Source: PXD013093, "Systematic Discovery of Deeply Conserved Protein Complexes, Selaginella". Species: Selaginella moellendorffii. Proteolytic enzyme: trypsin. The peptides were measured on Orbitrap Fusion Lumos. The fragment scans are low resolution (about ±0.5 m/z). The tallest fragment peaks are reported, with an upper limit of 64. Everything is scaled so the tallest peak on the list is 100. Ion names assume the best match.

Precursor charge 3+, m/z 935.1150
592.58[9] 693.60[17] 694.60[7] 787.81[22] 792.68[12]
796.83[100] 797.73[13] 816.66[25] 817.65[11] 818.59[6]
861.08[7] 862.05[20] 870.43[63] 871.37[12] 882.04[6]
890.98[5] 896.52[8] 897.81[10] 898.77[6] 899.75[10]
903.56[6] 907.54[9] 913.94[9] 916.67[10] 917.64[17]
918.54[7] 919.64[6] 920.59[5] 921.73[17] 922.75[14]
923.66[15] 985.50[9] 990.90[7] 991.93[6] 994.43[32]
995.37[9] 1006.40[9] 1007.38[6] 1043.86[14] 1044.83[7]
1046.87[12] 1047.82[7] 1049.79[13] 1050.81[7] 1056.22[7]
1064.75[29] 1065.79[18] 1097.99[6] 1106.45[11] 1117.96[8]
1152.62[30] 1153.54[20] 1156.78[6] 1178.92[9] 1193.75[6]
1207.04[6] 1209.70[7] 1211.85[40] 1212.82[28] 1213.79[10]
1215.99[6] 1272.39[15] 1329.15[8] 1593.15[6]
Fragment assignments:
y5: 592.58
y6: 693.60
y7: 792.68
y8: 921.73
y15 2+: 796.83
y16 2+: 870.43
y18 2+: 994.43
y20 2+: 1117.96
b6: 816.66
b7: 917.64
b8: 1064.75
b9: 1211.85
b18 2+: 1056.22
b21 2+: 1215.99
b9-H2O: 1193.75
y6 13C: 694.60
b6 13C: 817.65
b7 13C: 918.54
b8 13C: 1065.79
b9 13C: 1212.82
Best hit: DKYYFVTFFPTGGTEQ[Deamidated]EVTSMINK
Confidence in the match: 0.70
Precursor neutral mass: 2802.323 Da